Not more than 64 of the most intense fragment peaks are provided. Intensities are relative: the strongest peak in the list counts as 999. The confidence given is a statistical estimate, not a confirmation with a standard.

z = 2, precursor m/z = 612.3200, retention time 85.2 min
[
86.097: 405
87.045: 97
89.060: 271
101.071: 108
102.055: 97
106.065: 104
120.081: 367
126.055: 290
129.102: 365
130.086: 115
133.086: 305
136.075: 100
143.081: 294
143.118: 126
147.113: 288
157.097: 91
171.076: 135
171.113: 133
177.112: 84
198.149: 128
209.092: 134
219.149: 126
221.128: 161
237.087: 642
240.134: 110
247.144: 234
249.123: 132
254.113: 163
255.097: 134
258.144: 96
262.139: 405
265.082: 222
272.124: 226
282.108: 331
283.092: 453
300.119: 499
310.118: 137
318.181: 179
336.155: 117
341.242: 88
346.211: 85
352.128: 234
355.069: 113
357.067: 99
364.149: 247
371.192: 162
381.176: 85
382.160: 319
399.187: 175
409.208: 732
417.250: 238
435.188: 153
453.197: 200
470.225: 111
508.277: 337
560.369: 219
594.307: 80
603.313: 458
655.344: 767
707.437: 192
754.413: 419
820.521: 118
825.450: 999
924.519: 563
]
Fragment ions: 147.11 y1, 262.14 y2, 409.21 y3, 508.28 y4, 655.34 y5, 754.41 y6, 825.45 y7, 924.52 y8, 171.08 b1, 300.12 b2, 399.19 b3, 470.23 b4, 129.10 y1-H2O, 130.09 y1-NH3, 282.11 b2-H2O, 283.09 b2-NH3, 381.18 b3-H2O, 382.16 b3-NH3, 453.20 b4-NH3, 143.08 a1, 272.12 a2, 371.19 a3, 603.31 parent-H2O++, 143.12 int(VA-CO), 171.11 int(VA), 219.15 int(VF-CO), 247.14 int(VF), 318.18 int(AVF), 346.21 int(VFV), 417.25 int(VAVF), 101.07 Q immonium, 102.06 E immonium, 120.08 F immonium
First choice: (+42.01)-QEVAVFVFDK
Confidence in the match: 99%
Bonds covered: 9 of 9
Protein's organism: Homo sapiens
Neutral mass: 1222.625 Da
Residues the ladder does not order: none

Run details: The sample was prepared from Homo sapiens. Proteolysis was carried out with trypsin. MS/MS fragmentation: HCD.